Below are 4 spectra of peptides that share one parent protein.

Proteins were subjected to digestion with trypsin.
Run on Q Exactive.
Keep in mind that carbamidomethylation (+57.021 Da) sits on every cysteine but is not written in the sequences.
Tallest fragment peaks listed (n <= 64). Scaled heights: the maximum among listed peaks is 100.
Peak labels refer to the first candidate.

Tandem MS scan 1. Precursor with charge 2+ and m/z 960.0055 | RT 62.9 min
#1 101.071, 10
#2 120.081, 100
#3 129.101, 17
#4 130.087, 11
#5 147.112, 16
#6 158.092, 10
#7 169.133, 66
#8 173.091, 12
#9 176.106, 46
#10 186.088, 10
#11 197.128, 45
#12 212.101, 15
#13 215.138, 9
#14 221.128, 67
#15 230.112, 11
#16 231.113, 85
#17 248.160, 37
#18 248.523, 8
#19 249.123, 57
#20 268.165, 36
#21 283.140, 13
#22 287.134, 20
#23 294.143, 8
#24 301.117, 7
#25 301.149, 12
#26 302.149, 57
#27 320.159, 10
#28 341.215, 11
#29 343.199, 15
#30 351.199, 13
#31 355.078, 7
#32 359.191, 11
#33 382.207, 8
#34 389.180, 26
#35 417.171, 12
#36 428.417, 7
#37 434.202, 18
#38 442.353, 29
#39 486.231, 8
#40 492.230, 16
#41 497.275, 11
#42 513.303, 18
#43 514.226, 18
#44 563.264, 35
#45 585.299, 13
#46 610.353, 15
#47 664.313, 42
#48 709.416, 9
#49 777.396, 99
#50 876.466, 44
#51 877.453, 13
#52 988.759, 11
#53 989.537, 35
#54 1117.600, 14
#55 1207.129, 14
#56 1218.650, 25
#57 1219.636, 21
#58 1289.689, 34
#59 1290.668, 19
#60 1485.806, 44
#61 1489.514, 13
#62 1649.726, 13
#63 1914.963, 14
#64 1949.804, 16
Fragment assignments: y1 (147.112) | y2 (248.160) | y4 (492.230) | y5 (563.264) | y6 (664.313) | y7 (777.396) | y8 (876.466) | y10 (1117.600) | y11 (1218.650) | y12 (1289.689) | y14 (1485.806) | b2 (249.123) | b3 (320.159) | b4 (434.202) | y1-H2O (129.101) | y1-NH3 (130.087) | y3-H2O (359.191) | b2-H2O (231.113) | b3-H2O (302.149) | b4-NH3 (417.171) | b5-NH3 (514.226) | a2 (221.128) | int(AN-CO) (158.092) | int(PV-CO) (169.133) | int(TA) (173.091) | int(AN) (186.088) | int(PV) (197.128) | int(NP) (212.101) | int(LT) (215.138) | int(TQ) (230.112) | int(PVA) (268.165) | int(ANP) (283.140) | int(TAN) (287.134) | int(ATQ) (301.149) | int(QLV) (341.215) | int(TQL) (343.199) | int(ANPV) (382.207) | int(PVATQL) (610.353) | immonium Q (101.071) | immonium F (120.081)
Leading candidate: FTANPVATQLVLTADETK
Confidence in the match: high, 99%

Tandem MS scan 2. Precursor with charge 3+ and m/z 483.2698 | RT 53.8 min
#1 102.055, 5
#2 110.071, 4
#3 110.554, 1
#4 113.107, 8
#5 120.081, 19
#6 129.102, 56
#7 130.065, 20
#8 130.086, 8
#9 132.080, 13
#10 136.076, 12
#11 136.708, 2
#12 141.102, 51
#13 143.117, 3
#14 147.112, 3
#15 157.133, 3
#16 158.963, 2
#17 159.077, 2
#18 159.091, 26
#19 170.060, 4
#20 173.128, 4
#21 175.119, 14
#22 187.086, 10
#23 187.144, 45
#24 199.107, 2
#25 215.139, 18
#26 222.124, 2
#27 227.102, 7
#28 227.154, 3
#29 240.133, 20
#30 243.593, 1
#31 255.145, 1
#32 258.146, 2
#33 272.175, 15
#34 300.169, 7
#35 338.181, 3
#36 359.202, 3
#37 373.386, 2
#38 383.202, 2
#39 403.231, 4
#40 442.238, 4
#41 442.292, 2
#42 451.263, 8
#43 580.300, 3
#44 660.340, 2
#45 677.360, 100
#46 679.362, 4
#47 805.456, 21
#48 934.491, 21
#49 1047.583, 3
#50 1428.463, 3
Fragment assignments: y1 (175.119) | y2 (338.181) | y3 (451.263) | y4 (580.300) | y5 (677.360) | y6 (805.456) | y6++ (403.231) | y7 (934.491) | y8 (1047.583) | b2 (300.169) | y5-NH3 (660.340) | b3-H2O (383.202) | a2 (272.175) | int(TL-CO) (187.144) | int(PE-CO) (199.107) | int(TL) (215.139) | int(PE) (227.102) | int(EK-H2O) (240.133) | int(EK) (258.146) | immonium E (102.055) | immonium Y (136.076) | immonium W (159.091)
Leading candidate: LWTLEKPELYR
Confidence in the match: high, 98%

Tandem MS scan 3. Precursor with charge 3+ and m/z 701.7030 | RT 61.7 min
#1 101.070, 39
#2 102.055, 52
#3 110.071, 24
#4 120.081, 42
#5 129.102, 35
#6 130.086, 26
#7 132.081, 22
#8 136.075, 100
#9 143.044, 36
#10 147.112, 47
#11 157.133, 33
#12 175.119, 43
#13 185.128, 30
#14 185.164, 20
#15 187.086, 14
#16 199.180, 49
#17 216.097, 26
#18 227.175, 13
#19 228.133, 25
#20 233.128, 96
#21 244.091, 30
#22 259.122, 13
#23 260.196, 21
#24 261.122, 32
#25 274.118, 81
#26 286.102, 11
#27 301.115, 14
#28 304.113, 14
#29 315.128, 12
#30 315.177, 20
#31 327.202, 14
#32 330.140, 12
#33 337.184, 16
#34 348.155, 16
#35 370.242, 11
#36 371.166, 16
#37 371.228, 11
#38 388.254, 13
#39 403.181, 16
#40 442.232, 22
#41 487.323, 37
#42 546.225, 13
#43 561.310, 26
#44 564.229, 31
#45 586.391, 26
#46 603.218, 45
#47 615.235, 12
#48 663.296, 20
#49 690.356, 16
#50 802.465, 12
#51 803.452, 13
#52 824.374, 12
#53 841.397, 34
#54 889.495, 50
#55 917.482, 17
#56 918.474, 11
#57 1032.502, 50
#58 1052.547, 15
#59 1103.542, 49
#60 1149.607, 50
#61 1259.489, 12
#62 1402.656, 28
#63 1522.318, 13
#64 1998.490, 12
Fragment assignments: y1 (147.112) | y2 (260.196) | y3 (388.254) | y4 (487.323) | y5 (586.391) | y7 (802.465) | y8 (889.495) | y10 (1149.607) | b2 (227.175) | b8 (841.397) | y1-H2O (129.102) | y1-NH3 (130.086) | y3-H2O (370.242) | y3-NH3 (371.228) | b8-NH3 (824.374) | a2 (199.180) | int(SSE-H2O) (286.102) | int(GNE) (301.115) | int(SSE) (304.113) | int(DQA) (315.128) | int(VVQ) (327.202) | int(PYS) (348.155) | int(QAGN) (371.166) | int(SSEV) (403.181) | int(PYSSE) (564.229) | int(PYSSEV) (663.296) | immonium Q (101.070) | immonium E (102.055) | immonium Y (136.075)
Leading candidate: LLDQAGNELPYSSEVVQIK
Confidence in the match: high, 99%

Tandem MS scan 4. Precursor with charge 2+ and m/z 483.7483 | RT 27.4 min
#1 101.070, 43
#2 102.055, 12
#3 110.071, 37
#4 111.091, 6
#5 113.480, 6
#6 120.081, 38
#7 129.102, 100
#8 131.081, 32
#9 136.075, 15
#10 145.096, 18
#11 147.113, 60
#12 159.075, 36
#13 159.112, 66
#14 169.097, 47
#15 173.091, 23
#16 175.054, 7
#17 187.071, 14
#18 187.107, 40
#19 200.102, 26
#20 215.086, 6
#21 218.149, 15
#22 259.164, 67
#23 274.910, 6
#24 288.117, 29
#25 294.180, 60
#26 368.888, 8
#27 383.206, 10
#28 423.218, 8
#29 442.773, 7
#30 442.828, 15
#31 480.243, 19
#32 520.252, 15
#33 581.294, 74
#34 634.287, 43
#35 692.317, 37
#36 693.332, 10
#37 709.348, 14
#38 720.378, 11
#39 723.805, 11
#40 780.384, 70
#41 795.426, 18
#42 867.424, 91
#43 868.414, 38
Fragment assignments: y1 (147.113) | y2 (294.180) | y3 (423.218) | y4 (480.243) | y5 (581.294) | y6 (709.348) | y7 (780.384) | y8 (867.424) | b2 (187.107) | y1-H2O (129.102) | y6-NH3 (692.317) | b2-H2O (169.097) | a2 (159.112) | int(SA-CO) (131.081) | int(SA) (159.075) | int(GE) (187.071) | int(AQ) (200.102) | int(TGE) (288.117) | immonium Q (101.070) | immonium E (102.055) | immonium F (120.081)
Leading candidate: VSAQTGEFK
Confidence in the match: high, 99%

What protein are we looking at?
Beta-galactosidase (HMPREF9195_01651, A0AA87TEP4, Treponema medium).

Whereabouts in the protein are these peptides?
LWTLEKPELYR (239-249), FTANPVATQLVLTADETK (654-671), LLDQAGNELPYSSEVVQIK (686-704), VSAQTGEFK (739-747).

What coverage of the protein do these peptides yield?
57 of 756 amino acid residues (8%).